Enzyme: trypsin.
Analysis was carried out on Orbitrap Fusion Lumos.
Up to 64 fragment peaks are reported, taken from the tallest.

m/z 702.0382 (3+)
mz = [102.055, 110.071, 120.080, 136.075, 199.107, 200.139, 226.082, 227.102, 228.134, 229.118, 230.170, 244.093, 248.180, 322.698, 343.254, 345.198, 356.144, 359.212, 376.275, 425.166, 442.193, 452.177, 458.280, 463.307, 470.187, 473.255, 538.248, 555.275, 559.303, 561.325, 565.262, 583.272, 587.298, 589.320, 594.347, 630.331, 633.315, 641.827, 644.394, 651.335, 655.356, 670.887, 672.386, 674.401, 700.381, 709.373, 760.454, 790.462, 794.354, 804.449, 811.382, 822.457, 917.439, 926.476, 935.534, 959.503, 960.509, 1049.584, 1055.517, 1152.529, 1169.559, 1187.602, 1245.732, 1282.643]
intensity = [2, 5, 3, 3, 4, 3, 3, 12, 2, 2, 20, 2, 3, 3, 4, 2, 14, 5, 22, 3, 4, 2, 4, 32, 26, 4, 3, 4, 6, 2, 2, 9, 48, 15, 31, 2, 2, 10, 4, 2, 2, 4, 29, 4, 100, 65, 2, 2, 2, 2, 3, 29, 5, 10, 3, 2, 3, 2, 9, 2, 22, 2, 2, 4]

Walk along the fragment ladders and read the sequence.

Precursor: m/z 702.0382; charge: 3+; neutral mass: 2103.093 Da.

We read the y series from the C-terminus, starting from water plus a proton (19.018):
y1 376.275: +357.257 = K(+229.16)
y2 463.307: +87.032 = S
y3 594.347: +131.040 = M
y4 709.373: +115.026 = D
y5 822.457: +113.084 = L/I
y6 935.534: +113.077 = L/I
y7 1049.584: +114.050 = N
Spacing between the final y ion and MH+: 1054.52 = a stretch that the mass alone does not identify

b series (read from the N-terminus; start 1.007, a proton):
b1 359.212: +358.205 = E with the terminal +229.16
b2 473.255: +114.043 = N
b3 587.298: +114.043 = N
b4 700.381: +113.083 = L/I
b6 926.476: +226.095 = maybe E + P; order not shown
b7 1055.517: +129.041 = E
b8 1169.559: +114.042 = N
b9 1282.643: +113.084 = L/I

Sequence with mass gaps: [+229.1629]-ENNL<226.095>ENLLDMSK[+229.1629]. Any L could be I.

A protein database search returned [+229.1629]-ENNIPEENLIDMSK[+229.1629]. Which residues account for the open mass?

226.095 Da is PE, whose residues add up to 226.095.
Calculated mass 2103.092 Da; observed 2103.093 Da.

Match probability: 0.99
Assigned peaks: 102.055 = Imm-E | 199.107 = internal-PE-CO | 200.139 = internal-NI-CO | 226.082 = internal-EN-H2O | 227.102 = internal-PE | 228.134 = internal-NI | 229.118 = internal-ID | 230.170 = cleaved tag | 244.093 = internal-EN | 356.144 = internal-PEE | 359.212 = b1 | 376.275 = y1 | 463.307 = y2 | 470.187 = internal-PEEN | 473.255 = b2 | 559.303 = a3 | 583.272 = internal-PEENL | 587.298 = b3 | 594.347 = y3 | 672.386 = a4 | 700.381 = b4 | 709.373 = y4 | 804.449 = y5-H2O | 822.457 = y5 | 926.476 = b6 | 935.534 = y6 | 1049.584 = y7 | 1055.517 = b7 | 1152.529 = b8-NH3 | 1169.559 = b8 | 1282.643 = b9